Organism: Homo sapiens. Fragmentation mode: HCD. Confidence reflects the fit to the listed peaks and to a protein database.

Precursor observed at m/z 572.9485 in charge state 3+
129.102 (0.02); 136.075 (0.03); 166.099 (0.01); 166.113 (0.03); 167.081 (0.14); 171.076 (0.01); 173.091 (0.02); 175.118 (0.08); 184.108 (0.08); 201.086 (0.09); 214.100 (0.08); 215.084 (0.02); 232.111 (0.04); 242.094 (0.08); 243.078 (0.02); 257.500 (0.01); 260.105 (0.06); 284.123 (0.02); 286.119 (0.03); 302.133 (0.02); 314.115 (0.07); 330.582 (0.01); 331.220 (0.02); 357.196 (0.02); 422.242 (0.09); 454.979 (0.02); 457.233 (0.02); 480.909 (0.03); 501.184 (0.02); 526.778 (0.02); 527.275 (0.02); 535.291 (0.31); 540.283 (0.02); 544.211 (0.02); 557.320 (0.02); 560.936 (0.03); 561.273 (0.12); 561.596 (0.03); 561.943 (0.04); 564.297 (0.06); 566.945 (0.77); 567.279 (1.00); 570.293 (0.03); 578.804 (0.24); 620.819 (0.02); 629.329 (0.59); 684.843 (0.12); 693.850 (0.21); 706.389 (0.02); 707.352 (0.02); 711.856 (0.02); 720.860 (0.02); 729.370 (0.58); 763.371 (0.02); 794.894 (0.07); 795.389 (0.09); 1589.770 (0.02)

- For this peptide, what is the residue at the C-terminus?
  It is arginine (R).

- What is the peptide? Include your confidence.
  QMAETSPEGTKPERR
Confidence: very high

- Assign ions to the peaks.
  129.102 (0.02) unknown; 136.075 (0.03) unknown; 166.099 (0.01) unknown; 166.113 (0.03) y2^2; 167.081 (0.14) unknown; 171.076 (0.01) unknown; 173.091 (0.02) internal-AE-CO; 175.118 (0.08) y1; 184.108 (0.08) unknown; 201.086 (0.09) internal-AE; 214.100 (0.08) unknown; 215.084 (0.02) unknown; 232.111 (0.04) a2; 242.094 (0.08) b2-H2O; 243.078 (0.02) b2-NH3; 257.500 (0.01) unknown; 260.105 (0.06) b2; 284.123 (0.02) internal-PEG; 286.119 (0.03) unknown; 302.133 (0.02) internal-AET; 314.115 (0.07) b3-NH3; 330.582 (0.01) unknown; 331.220 (0.02) y2; 357.196 (0.02) unknown; 422.242 (0.09) y7^2; 454.979 (0.02) unknown; 457.233 (0.02) unknown; 480.909 (0.03) unknown; 501.184 (0.02) unknown; 526.778 (0.02) y9-NH3^2; 527.275 (0.02) y9-NH3^2 M+1; 535.291 (0.31) y9^2; 540.283 (0.02) y4-NH3; 544.211 (0.02) b5-NH3; 557.320 (0.02) y4; 560.936 (0.03) unknown; 561.273 (0.12) unknown; 561.596 (0.03) unknown; 561.943 (0.04) unknown; 564.297 (0.06) unknown; 566.945 (0.77) parent-H2O^3; 567.279 (1.00) parent-NH3^3; 570.293 (0.03) y10-NH3^2; 578.804 (0.24) y10^2; 620.819 (0.02) y11-NH3^2; 629.329 (0.59) y11^2; 684.843 (0.12) y12-H2O^2; 693.850 (0.21) y12^2; 706.389 (0.02) unknown; 707.352 (0.02) unknown; 711.856 (0.02) unknown; 720.860 (0.02) y13-NH3^2; 729.370 (0.58) y13^2; 763.371 (0.02) unknown; 794.894 (0.07) y14^2; 795.389 (0.09) y14^2 M+1; 1589.770 (0.02) unknown

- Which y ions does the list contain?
  y1, y2, y4, y7, y9, y10, y11, y12, y13 and y14.

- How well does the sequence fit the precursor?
  Calculated m/z 572.9493 implies an error of -1.4 ppm.

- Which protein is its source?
  ATPase MORC2 (MORC2, Q9Y6X9), residues 224 to 238.

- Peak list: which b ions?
  b2.